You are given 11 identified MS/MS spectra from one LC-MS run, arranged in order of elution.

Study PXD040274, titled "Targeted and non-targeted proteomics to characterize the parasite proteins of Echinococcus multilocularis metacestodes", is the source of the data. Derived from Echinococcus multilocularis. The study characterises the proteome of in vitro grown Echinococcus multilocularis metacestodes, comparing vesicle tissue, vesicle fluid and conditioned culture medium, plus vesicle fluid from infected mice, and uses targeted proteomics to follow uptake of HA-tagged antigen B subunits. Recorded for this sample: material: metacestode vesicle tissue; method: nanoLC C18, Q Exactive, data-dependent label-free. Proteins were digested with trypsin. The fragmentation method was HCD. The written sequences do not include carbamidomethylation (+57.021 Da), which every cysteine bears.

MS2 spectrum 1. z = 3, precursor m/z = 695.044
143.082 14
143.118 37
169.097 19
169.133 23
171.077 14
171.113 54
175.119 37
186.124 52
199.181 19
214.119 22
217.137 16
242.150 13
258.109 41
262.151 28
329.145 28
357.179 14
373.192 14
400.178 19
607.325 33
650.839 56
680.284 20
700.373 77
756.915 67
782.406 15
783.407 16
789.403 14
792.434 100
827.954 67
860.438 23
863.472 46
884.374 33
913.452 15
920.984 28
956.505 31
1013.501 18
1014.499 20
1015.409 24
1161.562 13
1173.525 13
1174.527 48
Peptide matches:
1) VAADAAALVSPANTVAQSNRR as its M+1 isotope (confidence 99%)
Matched peaks: 792.434 [y15++] | 700.373 [y13++] | 756.915 [y14++] | 827.954 [y16++] | 650.839 [y12++] | 171.113 [b2] | 863.472 [y17++] | 258.109 [int AAD] | 143.118 [a2] | 175.119 [y1] | 607.325 [y11++] | 956.505 [y19++] | 329.145 [int AADA] | 920.984 [y18++] | 214.119 [int AAA] | 169.097 [int PA] | 357.179 [b4] | 143.082 [int AA] | 242.150 [b3]

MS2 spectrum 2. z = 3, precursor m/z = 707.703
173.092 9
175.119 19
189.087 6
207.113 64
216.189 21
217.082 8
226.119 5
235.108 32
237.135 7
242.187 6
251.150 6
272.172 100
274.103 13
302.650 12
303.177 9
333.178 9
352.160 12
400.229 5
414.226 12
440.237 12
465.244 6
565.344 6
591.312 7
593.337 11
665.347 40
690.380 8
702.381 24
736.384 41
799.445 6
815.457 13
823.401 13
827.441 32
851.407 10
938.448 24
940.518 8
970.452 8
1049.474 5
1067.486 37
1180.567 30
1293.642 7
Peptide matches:
1) SFLKDVHIIESDAPQHQR as its M+1 isotope (confidence 99%)
Matched peaks: 207.113 [a2] | 736.384 [y6] | 665.347 [y5] | 1067.486 [y9] | 827.441 [b7] | 235.108 [b2] | 1180.567 [y10] | 938.448 [y8] | 175.119 [y1] | 274.103 [int SDA] | 352.160 [int DVH] | 414.226 [b7++] | 440.237 [y3] | 851.407 [y7] | 333.178 [y5++] | 303.177 [y2] | 690.380 [b6] | 217.082 [int ES] | 940.518 [b8] | 237.135 [int VH] | 1293.642 [y11] | 591.312 [b5] | 189.087 [int ES-CO] | 251.150 [int HI] | 799.445 [a7] | 465.244 [int DVHI] | 242.187 [int LK] | 226.119 [int PQ] | 1049.474 [y9-H2O]

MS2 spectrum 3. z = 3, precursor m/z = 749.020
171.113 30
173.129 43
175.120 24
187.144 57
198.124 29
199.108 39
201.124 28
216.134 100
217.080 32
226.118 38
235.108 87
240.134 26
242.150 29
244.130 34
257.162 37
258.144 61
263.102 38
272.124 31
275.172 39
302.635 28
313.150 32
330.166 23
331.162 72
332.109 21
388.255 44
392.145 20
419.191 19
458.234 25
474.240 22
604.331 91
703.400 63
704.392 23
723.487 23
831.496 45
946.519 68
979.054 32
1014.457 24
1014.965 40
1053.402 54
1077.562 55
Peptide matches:
1) SKDFEDDTDLMDKVSELQK as its M+2 isotope (confidence 99%)
Matched peaks: 216.134 [b2] | 604.331 [y5] | 235.108 [int DF-CO] | 331.162 [b3] | 946.519 [y8] | 703.400 [y6] | 258.144 [y2-NH3] | 1077.562 [y9] | 1053.402 [b9] | 831.496 [y7] | 388.255 [y3] | 1014.965 [y17++ iso1] | 199.108 [b2-NH3] | 275.172 [y2] | 263.102 [int DF] | 257.162 [y2-H2O] | 244.130 [int KD] | 217.080 [int DT] | 313.150 [b3-H2O] | 198.124 [b2-H2O] | 242.150 [int LQ] | 1014.457 [y17++] | 330.166 [int TDL] | 474.240 [int MDKV] | 332.109 [int DDT] | 392.145 [int DFE]

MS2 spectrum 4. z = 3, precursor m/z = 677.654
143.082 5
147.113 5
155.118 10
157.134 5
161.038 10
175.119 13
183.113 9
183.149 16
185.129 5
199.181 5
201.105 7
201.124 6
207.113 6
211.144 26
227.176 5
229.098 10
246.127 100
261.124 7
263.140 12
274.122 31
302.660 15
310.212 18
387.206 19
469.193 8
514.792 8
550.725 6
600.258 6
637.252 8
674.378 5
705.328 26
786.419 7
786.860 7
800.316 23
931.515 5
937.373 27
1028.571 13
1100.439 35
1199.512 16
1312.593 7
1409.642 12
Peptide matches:
1) CLLAYPLVYHYCNGMR as its M+1 isotope (confidence 99%)
Matched peaks: 246.127 [a2] | 1100.439 [y8] | 274.122 [b2] | 937.373 [y7] | 211.144 [int PL] | 705.328 [y11++] | 800.316 [y6] | 387.206 [b3] | 310.212 [int PLV] | 1199.512 [y9] | 183.149 [int PL-CO] | 175.119 [y1] | 263.140 [int VY] | 1409.642 [y11] | 469.193 [y7++] | 637.252 [y5] | 786.860 [y12++] | 261.124 [int YP] | 1312.593 [y10] | 550.725 [y8++] | 600.258 [y9++] | 199.181 [int LL-CO] | 185.129 [int LA] | 157.134 [int LA-CO] | 227.176 [int LL]

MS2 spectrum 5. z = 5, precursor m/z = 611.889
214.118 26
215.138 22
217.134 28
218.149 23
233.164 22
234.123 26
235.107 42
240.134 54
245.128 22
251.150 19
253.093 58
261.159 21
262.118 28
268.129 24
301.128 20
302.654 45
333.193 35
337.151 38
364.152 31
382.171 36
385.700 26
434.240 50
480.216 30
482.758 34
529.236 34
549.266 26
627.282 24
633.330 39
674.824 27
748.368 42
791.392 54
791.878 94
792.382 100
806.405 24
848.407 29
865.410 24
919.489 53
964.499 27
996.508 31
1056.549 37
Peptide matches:
1) EGVNFNIHDPNSFSFEYHKIEDTWK as its M+2 isotope (confidence 85%)
Matched peaks: 792.382 [y12++ iso1] | 791.878 [y12++] | 791.392 [y6] | 919.489 [y7] | 434.240 [y3] | 748.368 [y11++] | 1056.549 [y8] | 382.171 [b4-H2O] | 333.193 [y2] | 529.236 [b5-H2O] | 364.152 [int SFE] | 674.824 [y10++] | 549.266 [y4] | 865.410 [y13++] | 268.129 [b3-H2O]

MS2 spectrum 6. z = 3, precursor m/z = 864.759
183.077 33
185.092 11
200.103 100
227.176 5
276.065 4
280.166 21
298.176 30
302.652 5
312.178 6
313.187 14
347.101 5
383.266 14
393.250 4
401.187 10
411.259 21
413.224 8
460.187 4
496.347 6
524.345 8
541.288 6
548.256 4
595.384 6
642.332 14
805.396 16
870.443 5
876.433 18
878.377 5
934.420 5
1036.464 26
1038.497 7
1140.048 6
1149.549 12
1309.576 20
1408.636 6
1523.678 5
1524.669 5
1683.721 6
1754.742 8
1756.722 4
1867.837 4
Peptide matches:
1) AQLPSLILACDVCLCAYTQTHR as its M+2 isotope (confidence 99%)
Matched peaks: 200.103 [b2] | 183.077 [b2-NH3] | 298.176 [int LPS] | 1036.464 [y8] | 280.166 [int LPS-H2O] | 411.259 [int LPSL] | 1309.576 [y10] | 876.433 [y7] | 805.396 [y6] | 642.332 [y5] | 313.187 [b3] | 1149.549 [y9] | 185.092 [int PS] | 524.345 [int PSLIL] | 413.224 [y3] | 1754.742 [y14] | 1038.497 [y17-H2O++] | 1683.721 [y13] | 541.288 [y4] | 312.178 [y2] | 1408.636 [y11] | 595.384 [int PSLILA] | 227.176 [int LI] | 1524.669 [y12 iso1] | 934.420 [y15++] | 1523.678 [y12] | 347.101 [int ACD] | 1867.837 [y15] | 460.187 [int LACD] | 276.065 [int CD]

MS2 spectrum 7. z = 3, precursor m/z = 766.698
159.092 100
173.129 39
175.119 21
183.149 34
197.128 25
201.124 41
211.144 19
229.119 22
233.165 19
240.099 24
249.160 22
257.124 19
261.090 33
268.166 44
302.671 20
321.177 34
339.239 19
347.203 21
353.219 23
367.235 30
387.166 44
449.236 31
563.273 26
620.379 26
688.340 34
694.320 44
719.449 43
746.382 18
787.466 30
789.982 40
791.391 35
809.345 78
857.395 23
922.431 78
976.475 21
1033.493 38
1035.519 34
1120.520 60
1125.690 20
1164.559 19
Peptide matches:
1) QQFIGNWQMEILDMNGASSK as its M+1 isotope (confidence 99%)
Matched peaks: 159.092 [Imm-W] | 922.431 [y9] | 809.345 [y8] | 387.166 [b3-NH3] | 694.320 [y7] | 201.124 [int LD-CO] | 321.177 [y3] | 688.340 [b6] | 1035.519 [y10] | 261.090 [int ME] | 449.236 [y5] | 563.273 [y6] | 240.099 [b2-NH3] | 857.395 [b7-NH3] | 229.119 [int LD] | 257.124 [b2] | 1164.559 [y11]

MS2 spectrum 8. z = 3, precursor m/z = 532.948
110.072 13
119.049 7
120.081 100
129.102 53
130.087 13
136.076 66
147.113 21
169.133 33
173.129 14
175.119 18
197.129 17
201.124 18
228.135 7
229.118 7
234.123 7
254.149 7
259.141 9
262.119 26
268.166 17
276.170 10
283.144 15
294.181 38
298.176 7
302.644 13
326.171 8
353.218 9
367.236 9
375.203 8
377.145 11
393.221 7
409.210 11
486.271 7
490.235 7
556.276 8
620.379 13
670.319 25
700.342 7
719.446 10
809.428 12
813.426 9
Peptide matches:
1) YFKFNLINFDFK as its M+1 isotope (confidence 99%)
Matched peaks: 120.081 [Imm-F] | 136.076 [Imm-Y] | 129.102 [y1-H2O] | 294.181 [y2] | 262.119 [int FN] | 670.319 [y5] | 147.113 [y1] | 283.144 [a2] | 130.087 [y1-NH3] | 377.145 [int NFD] | 409.210 [y3] | 276.170 [y2-H2O] | 813.426 [b6] | 375.203 [int FNL] | 556.276 [y4] | 700.342 [b5] | 234.123 [int FN-CO] | 228.135 [int NL]

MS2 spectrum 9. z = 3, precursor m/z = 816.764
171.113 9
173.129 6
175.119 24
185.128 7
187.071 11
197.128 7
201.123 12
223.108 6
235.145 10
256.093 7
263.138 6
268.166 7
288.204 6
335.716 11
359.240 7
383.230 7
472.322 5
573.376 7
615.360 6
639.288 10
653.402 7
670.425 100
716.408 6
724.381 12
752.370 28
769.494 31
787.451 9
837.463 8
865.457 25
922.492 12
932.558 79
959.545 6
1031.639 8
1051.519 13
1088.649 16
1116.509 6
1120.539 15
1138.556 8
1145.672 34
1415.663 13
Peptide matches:
1) GRDFYIIGESYGGVYVPTLALR as its M+2 isotope (confidence 99%)
Matched peaks: 670.425 [y6] | 932.558 [y8] | 1145.672 [y11] | 769.494 [y7] | 752.370 [b6] | 865.457 [b7] | 175.119 [y1] | 1088.649 [y10] | 1120.539 [b10-H2O] | 1051.519 [b9] | 1415.663 [b13] | 724.381 [a6] | 335.716 [y6++] | 187.071 [int GE] | 235.145 [int VY-CO] | 639.288 [b5] | 171.113 [int IG] | 1138.556 [b10] | 837.463 [a7] | 383.230 [int PTLA] | 573.376 [y5] | 197.128 [int VP] | 185.128 [int LA] | 359.240 [y3] | 653.402 [y6-NH3] | 263.138 [int VY] | 288.204 [y2] | 472.322 [y4]

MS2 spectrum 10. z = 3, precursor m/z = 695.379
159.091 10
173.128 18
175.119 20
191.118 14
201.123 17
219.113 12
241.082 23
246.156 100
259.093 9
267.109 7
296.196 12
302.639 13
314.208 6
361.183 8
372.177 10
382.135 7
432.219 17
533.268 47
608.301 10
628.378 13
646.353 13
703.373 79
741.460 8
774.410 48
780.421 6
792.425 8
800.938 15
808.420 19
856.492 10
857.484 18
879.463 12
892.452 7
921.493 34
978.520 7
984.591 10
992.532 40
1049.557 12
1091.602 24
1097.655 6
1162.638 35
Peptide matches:
1) ISLLDEHIAVAFAGLTADAR as its M+1 isotope (confidence 99%)
Matched peaks: 246.156 [y2] | 703.373 [y7] | 774.410 [y8] | 533.268 [y5] | 992.532 [b9] | 1162.638 [b11] | 1091.602 [b10] | 175.119 [y1] | 808.420 [b7] | 173.128 [a2] | 201.123 [b2] | 432.219 [y4] | 191.118 [int AF-CO] | 646.353 [y6] | 219.113 [int AF] | 296.196 [b3-H2O] | 361.183 [y3] | 382.135 [int DEH] | 267.109 [int EH] | 314.208 [b3] | 780.421 [a7]

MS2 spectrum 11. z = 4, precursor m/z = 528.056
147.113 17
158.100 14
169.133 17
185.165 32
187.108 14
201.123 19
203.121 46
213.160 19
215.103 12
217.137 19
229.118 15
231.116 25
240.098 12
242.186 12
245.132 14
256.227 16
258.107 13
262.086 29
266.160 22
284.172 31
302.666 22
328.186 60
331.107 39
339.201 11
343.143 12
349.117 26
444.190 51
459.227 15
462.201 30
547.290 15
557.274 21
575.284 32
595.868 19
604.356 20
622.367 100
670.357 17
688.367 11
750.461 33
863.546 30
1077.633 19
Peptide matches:
1) TCSLILMVLDVLKPLQHK as its M+1 isotope (confidence 99%)
Matched peaks: 622.367 [y5] | 328.186 [int VLD] | 444.190 [b4-H2O] | 203.121 [int MV-CO] | 331.107 [b3-H2O] | 750.461 [y6] | 185.165 [int VL-CO] | 575.284 [b5] | 284.172 [y2] | 462.201 [b4] | 863.546 [y7] | 262.086 [b2] | 349.117 [b3] | 231.116 [int MV] | 266.160 [y2-H2O] | 557.274 [b5-H2O] | 1077.633 [y9] | 595.868 [y10++] | 201.123 [int SL] | 217.137 [int LM-CO] | 213.160 [int VL] | 670.357 [b6-H2O] | 147.113 [y1] | 547.290 [a5] | 459.227 [int MVLD] | 229.118 [int LD] | 245.132 [int LM] | 187.108 [int DV-CO] | 242.186 [int LK] | 215.103 [int DV] | 339.201 [int PLQ] | 688.367 [b6]